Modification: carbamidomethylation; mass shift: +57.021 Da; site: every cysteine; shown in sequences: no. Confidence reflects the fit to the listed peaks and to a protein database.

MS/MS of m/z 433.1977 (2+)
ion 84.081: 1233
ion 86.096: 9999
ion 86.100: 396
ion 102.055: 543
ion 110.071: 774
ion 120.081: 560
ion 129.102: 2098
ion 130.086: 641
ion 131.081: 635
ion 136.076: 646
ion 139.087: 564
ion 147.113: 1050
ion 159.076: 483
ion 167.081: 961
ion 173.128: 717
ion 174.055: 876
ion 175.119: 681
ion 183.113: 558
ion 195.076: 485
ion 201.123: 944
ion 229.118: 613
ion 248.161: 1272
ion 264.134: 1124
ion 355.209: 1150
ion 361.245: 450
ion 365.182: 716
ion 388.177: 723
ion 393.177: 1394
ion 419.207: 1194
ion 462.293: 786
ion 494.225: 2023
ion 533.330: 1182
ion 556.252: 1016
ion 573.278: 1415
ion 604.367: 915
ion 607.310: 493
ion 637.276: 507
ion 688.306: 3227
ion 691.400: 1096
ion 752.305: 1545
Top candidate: (-17.03)-QM(+15.99)LESMK - 90%
Modified residues: cyclisation to pyroglutamate on the N-terminus and oxidation on M2
Chemical formula: C35H60N8O13S2
Monoisotopic mass: 864.3721 Da
Error: +10.1 ppm
Neutral mass: 864.381 Da
Order not fixed by the main ion series: Q1-M2, S5-M6
Labelled peaks: 86.10 is imm. L/I, 129.10 is y1-H2O+, 494.23 is y4+, 84.08 is imm. K-NH3, 147.11 is y1+, 365.18 is y3+, 130.09 is y1-NH3+, 102.06 is imm. E, 607.31 is y5+, 195.08 is b2-CH4SO+

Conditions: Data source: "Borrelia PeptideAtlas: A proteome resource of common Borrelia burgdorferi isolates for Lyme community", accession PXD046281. The sample originates from Borreliella burgdorferi. Sample details: run type: fraction series; strain: B31-5A4; extract: total proteome, high pH reversed-phase fractionation; fraction: fraction 3.